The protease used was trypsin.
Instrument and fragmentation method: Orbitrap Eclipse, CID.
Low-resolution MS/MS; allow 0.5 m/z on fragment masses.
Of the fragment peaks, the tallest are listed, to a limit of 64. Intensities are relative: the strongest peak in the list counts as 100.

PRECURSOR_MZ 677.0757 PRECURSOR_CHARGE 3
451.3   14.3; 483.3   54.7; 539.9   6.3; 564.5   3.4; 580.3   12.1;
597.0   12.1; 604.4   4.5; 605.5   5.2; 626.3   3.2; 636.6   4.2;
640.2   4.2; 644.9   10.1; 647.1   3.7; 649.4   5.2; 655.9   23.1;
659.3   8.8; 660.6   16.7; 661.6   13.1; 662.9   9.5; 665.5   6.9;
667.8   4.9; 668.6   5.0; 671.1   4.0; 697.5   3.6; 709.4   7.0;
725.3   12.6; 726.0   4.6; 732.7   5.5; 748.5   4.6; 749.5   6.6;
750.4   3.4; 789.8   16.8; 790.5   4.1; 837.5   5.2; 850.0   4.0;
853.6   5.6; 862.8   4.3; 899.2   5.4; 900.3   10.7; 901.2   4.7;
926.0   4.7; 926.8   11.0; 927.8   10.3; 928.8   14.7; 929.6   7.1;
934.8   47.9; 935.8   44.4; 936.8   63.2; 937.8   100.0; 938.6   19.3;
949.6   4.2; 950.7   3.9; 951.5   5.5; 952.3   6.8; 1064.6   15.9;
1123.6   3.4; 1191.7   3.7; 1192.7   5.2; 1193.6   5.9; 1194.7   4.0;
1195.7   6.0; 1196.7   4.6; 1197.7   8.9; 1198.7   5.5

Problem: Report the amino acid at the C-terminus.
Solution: Lysine, i.e. K.

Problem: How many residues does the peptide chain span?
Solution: It has 9 residues.

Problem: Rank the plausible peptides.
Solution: (+304.21)-K(+304.21)LDLNQEEK(+304.21), probability 99%

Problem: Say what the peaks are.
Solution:
y1: 451.3
y2: 580.3
y3: 709.4
y4: 837.5
y5: 951.5
y6: 1064.6
y8++: 647.1
b3++: 483.3
b4++: 539.9
b5: 1192.7
b5++: 597.0
b7++: 725.3
b8++: 789.8
a3: 937.8

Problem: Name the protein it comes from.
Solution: DNA repair protein XRCC1 (XRCC1, P18887), residues 247 to 255.

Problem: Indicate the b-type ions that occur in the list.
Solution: b3, b4, b5, b7 and b8.

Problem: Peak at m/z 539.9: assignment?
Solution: m/z 539.9 represents b4++, namely the first 4 residues (KLDL), charge 2+.